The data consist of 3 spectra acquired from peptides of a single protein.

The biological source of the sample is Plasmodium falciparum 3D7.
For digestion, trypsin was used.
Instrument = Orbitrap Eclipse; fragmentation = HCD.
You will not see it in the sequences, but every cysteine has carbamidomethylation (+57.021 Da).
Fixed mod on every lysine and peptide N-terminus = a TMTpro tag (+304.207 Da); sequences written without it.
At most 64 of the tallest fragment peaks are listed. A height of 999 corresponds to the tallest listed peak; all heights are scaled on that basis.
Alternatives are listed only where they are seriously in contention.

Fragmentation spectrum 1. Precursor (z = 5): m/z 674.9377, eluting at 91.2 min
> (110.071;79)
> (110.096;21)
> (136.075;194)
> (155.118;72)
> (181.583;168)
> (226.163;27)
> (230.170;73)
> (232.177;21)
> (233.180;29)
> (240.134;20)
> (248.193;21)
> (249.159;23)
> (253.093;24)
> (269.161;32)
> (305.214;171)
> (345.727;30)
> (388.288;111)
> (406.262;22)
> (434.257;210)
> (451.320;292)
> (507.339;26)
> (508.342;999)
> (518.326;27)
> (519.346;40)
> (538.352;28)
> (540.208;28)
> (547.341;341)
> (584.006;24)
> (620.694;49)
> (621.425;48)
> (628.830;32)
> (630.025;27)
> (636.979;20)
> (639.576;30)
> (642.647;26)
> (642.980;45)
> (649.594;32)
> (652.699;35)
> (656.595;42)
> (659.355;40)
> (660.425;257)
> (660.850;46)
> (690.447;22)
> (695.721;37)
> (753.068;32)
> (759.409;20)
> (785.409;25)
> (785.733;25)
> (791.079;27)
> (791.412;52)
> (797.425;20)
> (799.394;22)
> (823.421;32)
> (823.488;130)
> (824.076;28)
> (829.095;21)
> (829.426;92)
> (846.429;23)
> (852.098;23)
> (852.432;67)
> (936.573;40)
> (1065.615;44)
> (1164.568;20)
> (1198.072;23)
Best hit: EIIYLEHDKHS(+79.97)QGDDNS(+79.97)LGK
Confidence: 0.99
Not ruled out: none found
Identified fragments: 110.071 [imm H]; 136.075 [imm Y]; 226.163 [y1²⁺]; 253.093 [HD internal]; 305.214 [whole tag]; 345.727 [y4-H3PO4²⁺]; 406.262 [a1]; 434.257 [b1]; 451.320 [y1]; 508.342 [y2]; 519.346 [a2]; 547.341 [b2]; 584.006 [b9³⁺]; 621.425 [y3]; 659.355 [b8²⁺]; 660.425 [b3]; 690.447 [y4-H3PO4]; 823.488 [b4]; 936.573 [b5]; 1065.615 [b6]

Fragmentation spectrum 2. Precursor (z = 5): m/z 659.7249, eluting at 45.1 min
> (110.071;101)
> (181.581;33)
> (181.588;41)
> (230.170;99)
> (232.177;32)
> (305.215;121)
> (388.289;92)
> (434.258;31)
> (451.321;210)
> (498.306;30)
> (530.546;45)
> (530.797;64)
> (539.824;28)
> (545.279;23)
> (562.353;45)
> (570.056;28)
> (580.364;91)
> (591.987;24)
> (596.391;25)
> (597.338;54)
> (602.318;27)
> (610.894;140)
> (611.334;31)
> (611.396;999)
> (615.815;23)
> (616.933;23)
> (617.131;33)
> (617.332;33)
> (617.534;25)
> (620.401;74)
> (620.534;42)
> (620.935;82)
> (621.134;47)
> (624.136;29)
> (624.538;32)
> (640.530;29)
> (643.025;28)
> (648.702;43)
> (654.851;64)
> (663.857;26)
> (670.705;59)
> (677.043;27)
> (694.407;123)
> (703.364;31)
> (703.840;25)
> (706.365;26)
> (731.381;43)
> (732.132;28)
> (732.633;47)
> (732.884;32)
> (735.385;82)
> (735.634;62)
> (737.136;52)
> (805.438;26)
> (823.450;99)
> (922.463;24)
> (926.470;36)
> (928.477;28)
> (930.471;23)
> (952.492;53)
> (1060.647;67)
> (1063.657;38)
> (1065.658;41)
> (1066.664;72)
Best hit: EKET(+79.97)DDEKGT(+79.97)HEENEK
Confidence: 0.99
Not ruled out: none found
Identified fragments: 110.071 [imm H]; 305.215 [whole tag]; 434.258 [b1]; 451.321 [y1]; 498.306 [b3²⁺]; 539.824 [b4-H3PO4²⁺]; 545.279 [y6²⁺]; 562.353 [y2-H2O]; 580.364 [y2]; 597.338 [b5-H3PO4²⁺]; 654.851 [b6-H3PO4²⁺]; 694.407 [y3]; 703.840 [b6²⁺]; 805.438 [y4-H2O]; 823.450 [y4]; 952.492 [y5]

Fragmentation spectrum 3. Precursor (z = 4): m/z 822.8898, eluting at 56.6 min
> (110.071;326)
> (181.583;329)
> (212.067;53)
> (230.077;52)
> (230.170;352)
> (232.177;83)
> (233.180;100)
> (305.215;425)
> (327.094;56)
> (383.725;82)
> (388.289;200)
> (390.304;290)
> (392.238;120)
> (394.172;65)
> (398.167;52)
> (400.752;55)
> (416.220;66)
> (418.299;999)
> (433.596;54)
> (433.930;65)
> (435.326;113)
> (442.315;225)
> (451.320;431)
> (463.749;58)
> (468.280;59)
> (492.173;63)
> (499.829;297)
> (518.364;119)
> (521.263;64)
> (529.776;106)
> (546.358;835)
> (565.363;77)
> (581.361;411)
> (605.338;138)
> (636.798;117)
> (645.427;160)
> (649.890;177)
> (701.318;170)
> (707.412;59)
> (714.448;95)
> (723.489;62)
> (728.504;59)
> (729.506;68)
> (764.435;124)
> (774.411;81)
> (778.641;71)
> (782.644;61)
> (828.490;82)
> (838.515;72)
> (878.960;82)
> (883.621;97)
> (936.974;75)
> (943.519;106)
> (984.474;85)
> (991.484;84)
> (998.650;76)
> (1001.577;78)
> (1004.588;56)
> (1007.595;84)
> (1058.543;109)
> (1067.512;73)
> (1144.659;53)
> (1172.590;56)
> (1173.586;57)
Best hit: LQVS(+79.97)NDDNM(+15.99)DDDNNHYDKK
Confidence: 0.99
Not ruled out: none found
Identified fragments: 110.071 [imm H]; 230.077 [ND internal]; 305.215 [whole tag]; 390.304 [a1]; 418.299 [b1]; 433.596 [y5³⁺]; 433.930 [y5³⁺+i]; 442.315 [y2²⁺]; 451.320 [y1]; 499.829 [y3²⁺]; 518.364 [a2]; 546.358 [b2]; 581.361 [y4²⁺]; 645.427 [b3]; 649.890 [y5²⁺]; 714.448 [b4-H3PO4]; 828.490 [b5-H3PO4]; 878.960 [y9²⁺]; 883.621 [y2]; 943.519 [b6-H3PO4]; 998.650 [y3]; 1058.543 [b7-H3PO4]; 1172.590 [b8-H3PO4]; 1173.586 [b8-H3PO4+i]

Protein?
RNA-binding protein NOB1, putative (PF3D7_0418700, Q8I1Q0).

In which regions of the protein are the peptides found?
EKETDDEKGTHEENEK (153-168), LQVSNDDNMDDDNNHYDKK (193-211), EIIYLEHDKHSQGDDNSLGK (212-231).

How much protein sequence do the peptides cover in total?
55 of 569 residues; coverage 10%.